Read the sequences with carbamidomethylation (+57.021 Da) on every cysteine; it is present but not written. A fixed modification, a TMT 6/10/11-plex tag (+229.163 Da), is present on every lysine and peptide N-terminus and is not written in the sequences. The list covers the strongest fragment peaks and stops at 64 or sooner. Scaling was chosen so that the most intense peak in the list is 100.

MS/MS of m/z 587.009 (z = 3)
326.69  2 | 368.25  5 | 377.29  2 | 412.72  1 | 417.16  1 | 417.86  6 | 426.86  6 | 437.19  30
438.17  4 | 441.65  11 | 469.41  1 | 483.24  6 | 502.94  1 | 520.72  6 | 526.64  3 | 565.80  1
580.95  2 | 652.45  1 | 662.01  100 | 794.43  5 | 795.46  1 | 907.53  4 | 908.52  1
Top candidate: GHEVTVLKPSAY - 90%
Elemental formula: C75[13C]8H133N17[15N]2O22
Theoretical neutral mass: 1758.0082 Da
Explained intensity: 88%
Backbone bonds with an ion: 4 of 11
Peptide ends: one end was not made by the enzyme
Identified fragments:
437.19: y(4)
794.43: y(5)
907.53: y(6)
377.29: b(5)²⁺
426.86: b(6)²⁺
483.24: b(7)²⁺
662.01: b(8)²⁺
441.65: b(8)³⁺
417.86: b(6)-H2O²⁺
438.17: y(4) iso1
795.46: y(5) iso1
908.52: y(6) iso1

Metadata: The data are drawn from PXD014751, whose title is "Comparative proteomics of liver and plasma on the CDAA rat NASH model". This sample is of Rattus norvegicus origin. Recorded for this sample: strain: Han Wistar (RjHan:WI); time: 12 weeks on diet; diet: CDAA and CSAA animals mixed in one TMT plex. enzyme=trypsin. MS2 spectra: CID, acquired on Orbitrap Fusion Lumos. MS2 resolution: low (0.5 m/z tolerance).